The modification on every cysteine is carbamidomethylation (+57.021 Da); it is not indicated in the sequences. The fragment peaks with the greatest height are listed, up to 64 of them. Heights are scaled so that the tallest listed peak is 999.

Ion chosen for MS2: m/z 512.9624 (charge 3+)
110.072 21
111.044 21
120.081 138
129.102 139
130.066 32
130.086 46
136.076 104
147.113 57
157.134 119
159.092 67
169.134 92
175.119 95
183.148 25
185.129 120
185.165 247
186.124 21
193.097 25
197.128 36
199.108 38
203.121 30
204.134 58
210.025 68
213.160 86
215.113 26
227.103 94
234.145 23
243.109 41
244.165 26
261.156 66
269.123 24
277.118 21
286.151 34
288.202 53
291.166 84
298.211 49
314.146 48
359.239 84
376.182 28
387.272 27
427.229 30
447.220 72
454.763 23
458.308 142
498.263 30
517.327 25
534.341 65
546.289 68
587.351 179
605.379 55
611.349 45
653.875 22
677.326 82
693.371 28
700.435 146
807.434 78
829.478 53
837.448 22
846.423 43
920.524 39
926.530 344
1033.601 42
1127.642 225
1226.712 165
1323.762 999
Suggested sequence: ALIAGGGAPEIEVALR - high, 99%
Modified residues: none | Calculated mass: 1535.8671 Da | Mass error: -1.2 ppm | Protein match: T-complex protein 1 subunit delta (NEMVEDRAFT_v1g176357, A7T288) | Protein's organism: Nematostella vectensis
Peak annotations:
157.134: a2
175.119: y1
185.129: b2
243.109: int(AGGG)
288.202: y2
298.211: b3
359.239: y3
454.763: y8-18^2
458.308: y4
587.351: y5
611.349: b8
700.435: y6
829.478: y7
837.448: b10
926.530: y8

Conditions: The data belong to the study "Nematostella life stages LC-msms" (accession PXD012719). Species of origin: Nematostella vectensis. Protease for the digest: trypsin. What were the spectra measured on? Q Exactive. These are deconvoluted peaks, so an ion of higher charge, the precursor included, can appear at its 1+ m/z.